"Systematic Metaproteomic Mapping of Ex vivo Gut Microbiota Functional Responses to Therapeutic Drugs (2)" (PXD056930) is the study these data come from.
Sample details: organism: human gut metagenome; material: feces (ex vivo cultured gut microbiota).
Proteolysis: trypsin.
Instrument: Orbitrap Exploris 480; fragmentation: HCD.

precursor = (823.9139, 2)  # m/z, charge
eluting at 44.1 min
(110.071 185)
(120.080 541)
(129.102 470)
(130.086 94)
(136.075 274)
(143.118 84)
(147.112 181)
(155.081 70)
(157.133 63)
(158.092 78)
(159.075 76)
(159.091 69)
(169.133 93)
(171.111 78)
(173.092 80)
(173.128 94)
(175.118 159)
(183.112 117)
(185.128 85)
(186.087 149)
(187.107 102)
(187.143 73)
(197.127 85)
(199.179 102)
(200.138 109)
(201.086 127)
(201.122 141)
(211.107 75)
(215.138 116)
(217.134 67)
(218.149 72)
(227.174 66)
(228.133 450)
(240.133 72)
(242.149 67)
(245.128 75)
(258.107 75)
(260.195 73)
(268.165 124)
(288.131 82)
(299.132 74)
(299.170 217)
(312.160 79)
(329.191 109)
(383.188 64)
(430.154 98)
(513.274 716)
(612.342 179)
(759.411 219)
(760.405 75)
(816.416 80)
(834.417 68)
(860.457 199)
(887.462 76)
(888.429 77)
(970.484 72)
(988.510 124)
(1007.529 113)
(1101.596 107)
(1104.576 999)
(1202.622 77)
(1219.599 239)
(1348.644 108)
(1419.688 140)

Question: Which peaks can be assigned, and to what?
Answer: y1 +R at 175.118, y3 +PG at 329.191, y5 +PS at 513.274, y6 +V at 612.342, y7 +F at 759.411, y8 +T at 860.457, y9 +F at 1007.529, y10 +P at 1104.576, y11 +D at 1219.599, y12 +E at 1348.644, y13 +A at 1419.688, b2 +IN at 228.133, b3 +A at 299.170, y1-NH3 at 158.092, b2-NH3 at 211.107, a2 at 200.138, PG internal at 155.081, VP-CO internal at 169.133, AE-CO internal at 173.092, NA internal at 186.087, VP internal at 197.127, AE internal at 201.086, PF-CO internal at 217.134, PF internal at 245.128, NAED internal at 430.154, imm. F at 120.080

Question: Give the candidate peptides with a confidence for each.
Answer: {"INAEDPFTFVPSPGR": 0.99}

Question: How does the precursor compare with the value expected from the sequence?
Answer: That is an error of +2.0 ppm, since the calculated m/z is 823.9123.

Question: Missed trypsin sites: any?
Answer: No.

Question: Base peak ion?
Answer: The peak at m/z 1104.576 belongs to y10, i.e. the last 10 residues (PFTFVPSPGR), charge 1+.